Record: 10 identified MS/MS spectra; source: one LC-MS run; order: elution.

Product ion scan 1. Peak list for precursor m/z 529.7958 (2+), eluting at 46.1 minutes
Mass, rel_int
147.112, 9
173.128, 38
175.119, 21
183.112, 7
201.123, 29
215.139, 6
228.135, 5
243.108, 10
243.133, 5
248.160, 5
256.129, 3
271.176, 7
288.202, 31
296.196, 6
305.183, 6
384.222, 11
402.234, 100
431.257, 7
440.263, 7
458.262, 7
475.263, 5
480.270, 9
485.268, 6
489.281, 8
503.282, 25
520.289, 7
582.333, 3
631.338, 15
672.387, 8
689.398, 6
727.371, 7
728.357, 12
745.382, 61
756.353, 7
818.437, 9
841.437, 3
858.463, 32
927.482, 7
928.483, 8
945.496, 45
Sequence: ISINQTPGTK (very strong)
Fragment ions:
y1: 147.112
y2: 248.160
y3: 305.183
y4: 402.234
y5: 503.282
y6: 631.338
y7: 745.382
y8: 858.463
y9: 945.496
b2: 201.123
y4-H2O: 384.222
y5-H2O: 485.268
y7-H2O: 727.371
y7-NH3: 728.357
y8-NH3: 841.437
y9-H2O: 927.482
b2-H2O: 183.112
b3-H2O: 296.196
a2: 173.128
IN internal: 228.135
NQ internal: 243.108
TPG internal: 256.129
y9-H2O isotope: 928.483

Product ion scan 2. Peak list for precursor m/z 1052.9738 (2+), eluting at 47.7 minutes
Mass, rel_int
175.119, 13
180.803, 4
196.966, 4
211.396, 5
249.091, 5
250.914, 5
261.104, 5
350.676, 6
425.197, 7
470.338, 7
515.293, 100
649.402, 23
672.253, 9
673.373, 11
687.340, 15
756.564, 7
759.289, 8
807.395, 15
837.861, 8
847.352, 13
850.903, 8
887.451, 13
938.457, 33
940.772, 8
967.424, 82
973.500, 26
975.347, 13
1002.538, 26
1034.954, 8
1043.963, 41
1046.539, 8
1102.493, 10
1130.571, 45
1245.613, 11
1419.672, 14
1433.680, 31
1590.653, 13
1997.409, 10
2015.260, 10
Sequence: SSSGSEHSTDGSVSLGDGPVSR (strong)
Fragment ions:
y1: 175.119
y5: 515.293
y7: 687.340
y9: 887.451
y12: 1130.571
y13: 1245.613
y15: 1433.680
b7: 672.253
b8: 759.289
b10: 975.347
b17: 1590.653
p-H2O++: 1043.963

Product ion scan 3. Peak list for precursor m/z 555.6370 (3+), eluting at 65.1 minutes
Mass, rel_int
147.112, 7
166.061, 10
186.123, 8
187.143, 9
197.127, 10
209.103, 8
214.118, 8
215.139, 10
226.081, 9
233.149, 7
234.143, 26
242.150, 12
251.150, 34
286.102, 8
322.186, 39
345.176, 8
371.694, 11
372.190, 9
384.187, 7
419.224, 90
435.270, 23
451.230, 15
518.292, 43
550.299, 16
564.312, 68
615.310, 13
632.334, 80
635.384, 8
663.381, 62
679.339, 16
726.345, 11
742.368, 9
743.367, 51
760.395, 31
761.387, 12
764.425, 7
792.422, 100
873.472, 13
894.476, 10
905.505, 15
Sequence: IHALEVELQNVGQSK (very strong)
Fragment ions:
y1: 147.112
y2: 234.143
y4: 419.224
y5: 518.292
y6: 632.334
y7: 760.395
y8: 873.472
b2: 251.150
b3: 322.186
b4: 435.270
b5: 564.312
b6: 663.381
b7: 792.422
b8: 905.505
y3-NH3: 345.176
y6-NH3: 615.310
y7-NH3: 743.367
y7-H2O++: 371.694
y7-NH3++: 372.190
a6: 635.384
a7: 764.425
NV-CO internal: 186.123
HA internal: 209.103
NV internal: 214.118
LQ internal: 242.150
HALE internal: 451.230

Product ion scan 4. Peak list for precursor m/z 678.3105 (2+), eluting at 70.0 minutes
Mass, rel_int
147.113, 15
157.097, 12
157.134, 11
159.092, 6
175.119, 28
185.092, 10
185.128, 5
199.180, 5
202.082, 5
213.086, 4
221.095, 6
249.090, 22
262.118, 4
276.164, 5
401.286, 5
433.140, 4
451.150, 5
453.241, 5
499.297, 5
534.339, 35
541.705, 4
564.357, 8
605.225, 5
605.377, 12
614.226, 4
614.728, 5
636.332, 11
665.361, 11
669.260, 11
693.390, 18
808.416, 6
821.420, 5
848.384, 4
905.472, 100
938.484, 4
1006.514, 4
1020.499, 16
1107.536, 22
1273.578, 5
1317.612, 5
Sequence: M[+15.9949]TSDPDEYLLR (very strong)
Fragment ions:
y1: 175.119
y3: 401.286
y4: 564.357
y5: 693.390
y6: 808.416
y7: 905.472
y7++: 453.241
y8: 1020.499
y9: 1107.536
b2: 249.090
b4: 451.150
b2-CH4SO: 185.092
b4-H2O: 433.140
a2: 221.095
DP internal: 213.086

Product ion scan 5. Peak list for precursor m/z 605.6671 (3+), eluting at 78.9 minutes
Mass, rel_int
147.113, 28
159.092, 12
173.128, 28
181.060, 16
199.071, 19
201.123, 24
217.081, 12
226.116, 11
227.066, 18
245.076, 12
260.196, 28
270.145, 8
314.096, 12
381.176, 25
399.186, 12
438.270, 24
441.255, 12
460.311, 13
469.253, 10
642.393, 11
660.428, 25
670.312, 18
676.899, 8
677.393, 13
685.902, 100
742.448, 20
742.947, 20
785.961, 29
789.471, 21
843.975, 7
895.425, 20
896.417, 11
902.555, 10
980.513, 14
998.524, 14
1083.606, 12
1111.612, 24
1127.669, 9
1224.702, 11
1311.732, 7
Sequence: EDSLSRPQLESLSIIK (very strong)
Fragment ions:
y1: 147.113
y2: 260.196
y4: 460.311
y6: 660.428
y7: 789.471
y8: 902.555
y10: 1127.669
y11++: 642.393
y12++: 685.902
y13++: 742.448
y14++: 785.961
b2: 245.076
y12-H2O++: 676.899
y12-NH3++: 677.393
b2-H2O: 227.066
b3-H2O: 314.096
b6-H2O: 670.312
b8-H2O: 895.425
b8-NH3: 896.417
a2: 217.081
SL-CO internal: 173.128
SL internal: 201.123
PQ internal: 226.116
SRPQ internal: 469.253
y13++ isotope: 742.947

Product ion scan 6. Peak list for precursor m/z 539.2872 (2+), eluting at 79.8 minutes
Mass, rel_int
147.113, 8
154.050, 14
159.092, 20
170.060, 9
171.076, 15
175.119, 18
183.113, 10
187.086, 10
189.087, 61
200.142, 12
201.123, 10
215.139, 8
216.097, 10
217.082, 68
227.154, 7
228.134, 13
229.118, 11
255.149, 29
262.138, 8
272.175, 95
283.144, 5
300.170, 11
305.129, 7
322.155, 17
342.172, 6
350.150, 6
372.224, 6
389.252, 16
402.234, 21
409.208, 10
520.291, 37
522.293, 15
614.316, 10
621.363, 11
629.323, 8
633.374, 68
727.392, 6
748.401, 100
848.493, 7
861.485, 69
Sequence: SEIDLMTIR (strong)
Fragment ions:
y1: 175.119
y3: 389.252
y4: 520.291
y5: 633.374
y6: 748.401
y7: 861.485
b2: 217.082
y3-NH3: 372.224
a2: 189.087
ID-CO internal: 201.123
TI internal: 215.139
ID internal: 229.118

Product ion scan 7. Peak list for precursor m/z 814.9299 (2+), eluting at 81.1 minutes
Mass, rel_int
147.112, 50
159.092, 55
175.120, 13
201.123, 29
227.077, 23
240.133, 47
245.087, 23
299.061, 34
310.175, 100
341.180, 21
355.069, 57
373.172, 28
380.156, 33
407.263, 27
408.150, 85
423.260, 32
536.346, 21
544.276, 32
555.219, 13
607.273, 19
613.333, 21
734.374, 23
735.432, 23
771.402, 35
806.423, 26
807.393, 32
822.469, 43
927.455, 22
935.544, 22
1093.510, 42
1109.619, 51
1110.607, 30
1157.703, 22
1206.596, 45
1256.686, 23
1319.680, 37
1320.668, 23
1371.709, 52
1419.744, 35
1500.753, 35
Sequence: KEDFSSLSAQLLYK (very strong)
Fragment ions:
y1: 147.112
y2: 310.175
y3: 423.260
y4: 536.346
y6: 735.432
y7: 822.469
y10: 1109.619
y11: 1256.686
y12: 1371.709
y13: 1500.753
b3: 373.172
b5: 607.273
b7: 807.393
b10: 1093.510
b11: 1206.596
b12: 1319.680
b2-H2O: 240.133
p-NH3++: 806.423
SL internal: 201.123

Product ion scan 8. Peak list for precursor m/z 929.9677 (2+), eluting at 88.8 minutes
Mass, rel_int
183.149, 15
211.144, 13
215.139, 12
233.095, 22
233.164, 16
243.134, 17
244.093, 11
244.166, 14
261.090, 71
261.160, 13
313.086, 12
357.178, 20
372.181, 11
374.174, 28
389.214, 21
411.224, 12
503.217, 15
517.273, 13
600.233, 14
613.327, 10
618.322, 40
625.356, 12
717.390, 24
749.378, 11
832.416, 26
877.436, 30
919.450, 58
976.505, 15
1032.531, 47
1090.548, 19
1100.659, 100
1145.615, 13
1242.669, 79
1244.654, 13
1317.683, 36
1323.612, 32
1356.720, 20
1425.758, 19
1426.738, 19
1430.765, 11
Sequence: MELENPILSDVTQNQK (very strong)
Fragment ions:
y3: 389.214
y4: 517.273
y5: 618.322
y6: 717.390
y7: 832.416
y8: 919.450
y9: 1032.531
y10: 1145.615
y11: 1242.669
y12: 1356.720
b2: 261.090
b3: 374.174
b4: 503.217
y11-NH3++: 613.327
b5-NH3: 600.233
a2: 233.095
PI-CO internal: 183.149
PI internal: 211.144
EL-CO internal: 215.139
EL internal: 243.134
EN internal: 244.093
LEN internal: 357.178
PILSDV internal: 625.356

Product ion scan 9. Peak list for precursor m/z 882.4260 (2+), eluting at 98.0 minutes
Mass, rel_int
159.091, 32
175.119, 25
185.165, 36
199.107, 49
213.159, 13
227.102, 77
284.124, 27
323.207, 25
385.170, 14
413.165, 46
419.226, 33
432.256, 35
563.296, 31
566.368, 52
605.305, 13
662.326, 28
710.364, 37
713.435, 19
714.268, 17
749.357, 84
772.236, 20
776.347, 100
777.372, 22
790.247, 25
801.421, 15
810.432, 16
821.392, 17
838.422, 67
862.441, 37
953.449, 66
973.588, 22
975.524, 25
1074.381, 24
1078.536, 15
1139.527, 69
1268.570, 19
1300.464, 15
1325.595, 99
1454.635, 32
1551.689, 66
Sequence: IVPEGEWDQFMGSLR (very strong)
Fragment ions:
y1: 175.119
y4: 432.256
y5: 563.296
y6: 710.364
y7: 838.422
y8: 953.449
y9: 1139.527
y10: 1268.570
y11: 1325.595
y12: 1454.635
y13: 1551.689
y13++: 776.347
b2: 213.159
y7-NH3: 821.392
a2: 185.165
PE-CO internal: 199.107
PE internal: 227.102
PEG internal: 284.124
PEGE internal: 413.165
PEGEWD internal: 714.268
imm. W: 159.091

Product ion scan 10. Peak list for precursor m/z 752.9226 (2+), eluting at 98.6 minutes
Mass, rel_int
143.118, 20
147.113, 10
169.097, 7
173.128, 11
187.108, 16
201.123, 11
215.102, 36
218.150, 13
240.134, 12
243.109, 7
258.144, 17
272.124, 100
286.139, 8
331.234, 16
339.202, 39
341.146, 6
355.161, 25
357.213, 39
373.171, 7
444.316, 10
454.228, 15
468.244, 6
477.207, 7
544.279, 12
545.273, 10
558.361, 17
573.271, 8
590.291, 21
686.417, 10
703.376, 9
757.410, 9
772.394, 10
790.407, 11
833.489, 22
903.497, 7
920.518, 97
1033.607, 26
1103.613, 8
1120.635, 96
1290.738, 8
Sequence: VDGISISFQNLLAK (very strong)
Fragment ions:
y1: 147.113
y2: 218.150
y3: 331.234
y4: 444.316
y5: 558.361
y6: 686.417
y7: 833.489
y8: 920.518
y9: 1033.607
y10: 1120.635
y12: 1290.738
b2: 215.102
b3: 272.124
y2-NH3: 201.123
y8-NH3: 903.497
y10-NH3: 1103.613
b5-H2O: 454.228
a2: 187.108
GIS-H2O internal: 240.134
QN internal: 243.109
GIS internal: 258.144
DGI internal: 286.139
DGIS internal: 373.171
SFQN internal: 477.207

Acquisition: In terms of species, the sample is from Rattus norvegicus. The study asks how the activated GLP-1 receptor in pancreatic beta cells links to mitochondrial remodelling. Anti-FLAG co-immunoprecipitates from rat INS-1 832/3 cells stably expressing SNAP/FLAG-tagged human GLP-1R were analysed by label-free LC-MS/MS to define receptor interactors under vehicle versus brief agonist stimulation. Anti-FLAG bead pull-down of SNAP/FLAG-hGLP-1R from INS-1 832/3 lysates; on-bead trypsin digestion in 1 M urea, C18 desalting; nano-LC on 75 cm C18 column, 90 min gradient; Q Exactive positive-mode DDA top-12 HCD. Protein cleavage by trypsin. MS/MS on Q Exactive, fragmentation by HCD.